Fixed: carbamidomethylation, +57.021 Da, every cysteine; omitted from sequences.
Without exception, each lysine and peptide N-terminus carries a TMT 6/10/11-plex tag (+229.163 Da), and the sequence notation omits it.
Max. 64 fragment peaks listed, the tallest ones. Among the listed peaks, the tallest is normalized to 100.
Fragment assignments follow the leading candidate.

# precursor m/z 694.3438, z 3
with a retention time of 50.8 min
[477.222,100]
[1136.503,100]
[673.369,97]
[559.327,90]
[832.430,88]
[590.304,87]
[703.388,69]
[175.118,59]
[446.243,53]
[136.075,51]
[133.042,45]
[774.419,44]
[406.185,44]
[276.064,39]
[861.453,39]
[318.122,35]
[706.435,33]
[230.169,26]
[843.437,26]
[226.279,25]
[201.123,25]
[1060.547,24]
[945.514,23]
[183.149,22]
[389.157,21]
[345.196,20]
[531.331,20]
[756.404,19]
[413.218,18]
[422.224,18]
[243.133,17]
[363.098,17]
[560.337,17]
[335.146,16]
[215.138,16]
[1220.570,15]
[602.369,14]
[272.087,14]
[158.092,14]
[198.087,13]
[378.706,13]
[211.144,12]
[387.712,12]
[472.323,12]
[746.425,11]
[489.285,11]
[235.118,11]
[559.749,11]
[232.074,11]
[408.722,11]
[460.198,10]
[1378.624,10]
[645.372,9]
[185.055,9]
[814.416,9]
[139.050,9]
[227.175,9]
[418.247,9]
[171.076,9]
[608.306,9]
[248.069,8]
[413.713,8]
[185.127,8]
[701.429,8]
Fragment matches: {"immonium C(cam)": 133.042, "y1-NH3": 158.092, "y1": 175.118, "internal-LA": 185.127, "internal-TI": 215.138, "internal-LL": 227.175, "intact tag": 230.169, "internal-AC": 232.074, "internal-IE": 243.133, "internal-SC": 248.069, "internal-CD": 276.064, "y2-NH3": 318.122, "y2": 335.146, "b1": 345.196, "internal-SCD": 363.098, "y3-NH3": 389.157, "y3": 406.185, "a2": 418.247, "b2": 446.243, "y4-NH3": 460.198, "y4": 477.222, "a3": 531.331, "b3": 559.327, "y5": 590.304, "a4": 645.372, "b4": 673.369, "y6": 703.388, "a5": 746.425, "b5-H2O": 756.404, "b5": 774.419, "y7-H2O": 814.416, "y7": 832.430, "b6-H2O": 843.437, "b6": 861.453, "y8": 945.514, "y9": 1060.547, "b8": 1136.503, "y10": 1220.570, "b10": 1378.624}
Top hit: DTINTSCDIELLAACR (99%)
Mods: only the fixed ones; Monoisotopic mass: 2080.0132 Da; Precursor mass error: -1.7 ppm; Bonds covered: 15 of 15; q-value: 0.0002; Source protein: Unconventional myosin-VI (MYO6, Q9UM54); Protein's organism: Homo sapiens; Neutral mass: 2080.010 Da

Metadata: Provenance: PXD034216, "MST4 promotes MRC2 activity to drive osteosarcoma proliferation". In terms of species, the sample is from Homo sapiens. Recorded for this sample: strain: SaOS-2; material: osteosarcoma cells; tmt mix: MST4 overexpression and empty vector control, three replicates each. Digestion of the proteins employed trypsin. Fragmentation: HCD; instrument: Orbitrap Fusion.